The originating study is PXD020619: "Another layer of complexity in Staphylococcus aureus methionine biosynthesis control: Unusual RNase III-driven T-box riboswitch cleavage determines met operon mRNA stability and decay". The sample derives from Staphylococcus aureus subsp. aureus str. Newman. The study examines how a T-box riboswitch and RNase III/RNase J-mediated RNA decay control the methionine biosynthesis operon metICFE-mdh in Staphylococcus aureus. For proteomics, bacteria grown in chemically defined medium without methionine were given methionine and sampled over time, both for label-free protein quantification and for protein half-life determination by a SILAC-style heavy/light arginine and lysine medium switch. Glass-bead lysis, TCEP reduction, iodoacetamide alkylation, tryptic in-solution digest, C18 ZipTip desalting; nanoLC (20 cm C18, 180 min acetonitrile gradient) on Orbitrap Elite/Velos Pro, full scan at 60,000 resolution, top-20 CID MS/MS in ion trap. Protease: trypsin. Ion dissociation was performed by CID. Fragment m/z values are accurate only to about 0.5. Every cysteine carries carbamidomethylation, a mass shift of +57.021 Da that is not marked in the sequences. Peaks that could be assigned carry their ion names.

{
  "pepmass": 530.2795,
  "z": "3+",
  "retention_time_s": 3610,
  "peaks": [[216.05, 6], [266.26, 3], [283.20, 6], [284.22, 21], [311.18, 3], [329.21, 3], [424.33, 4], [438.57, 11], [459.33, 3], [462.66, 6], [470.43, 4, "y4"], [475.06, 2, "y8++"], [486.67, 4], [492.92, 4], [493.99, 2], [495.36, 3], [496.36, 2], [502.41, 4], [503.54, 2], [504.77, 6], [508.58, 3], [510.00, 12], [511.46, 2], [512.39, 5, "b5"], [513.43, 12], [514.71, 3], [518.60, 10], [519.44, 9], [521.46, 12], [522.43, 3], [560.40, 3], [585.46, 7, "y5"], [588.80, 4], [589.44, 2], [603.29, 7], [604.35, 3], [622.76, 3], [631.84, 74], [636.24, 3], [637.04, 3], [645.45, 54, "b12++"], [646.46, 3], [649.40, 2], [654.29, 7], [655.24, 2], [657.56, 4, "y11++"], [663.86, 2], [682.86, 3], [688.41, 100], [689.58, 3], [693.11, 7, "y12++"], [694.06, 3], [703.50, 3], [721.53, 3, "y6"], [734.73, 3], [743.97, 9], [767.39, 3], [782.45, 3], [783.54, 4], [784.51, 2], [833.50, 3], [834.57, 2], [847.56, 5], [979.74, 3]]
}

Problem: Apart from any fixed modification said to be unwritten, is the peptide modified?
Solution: Yes, the peptide is modified: a heavy SILAC label on K9 and a heavy SILAC label on R14.

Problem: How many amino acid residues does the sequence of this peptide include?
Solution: It contains 14 residues.

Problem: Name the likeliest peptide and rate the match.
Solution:
#1 GFAHVELNK[+8.0142]DLGDR[+10.0083] (confident, 99%)

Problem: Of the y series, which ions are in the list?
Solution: y4, y5, y6, y8, y11 and y12.

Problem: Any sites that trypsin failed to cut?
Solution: Missed sites: 0.

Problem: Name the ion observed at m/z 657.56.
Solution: m/z 657.56 is identified as y11++, representing the last 11 residues (HVELNKDLGDR), charge 2+.